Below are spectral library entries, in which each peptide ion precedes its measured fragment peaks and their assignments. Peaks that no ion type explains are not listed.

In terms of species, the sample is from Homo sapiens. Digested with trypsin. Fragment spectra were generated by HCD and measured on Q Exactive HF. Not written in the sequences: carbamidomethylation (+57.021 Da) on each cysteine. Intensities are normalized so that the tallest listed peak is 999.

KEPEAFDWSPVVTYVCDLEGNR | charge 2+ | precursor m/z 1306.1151
175.12 137 y1
298.14 211 PEA internal
346.18 228 y3
560.23 272 PEAFD internal
588.31 277 y5
702.34 128 b6
817.37 336 b7
863.36 157 y7
1090.48 185 b9
1125.50 159 y9
1226.54 336 y10
1297.61 161 precursor-17^2+
1325.62 165 y11
1326.62 218 y11 M+1
1521.74 644 y13
1522.74 999 y13 M+1
1608.77 342 y14
1609.78 515 y14 M+1
Probability correct: 99%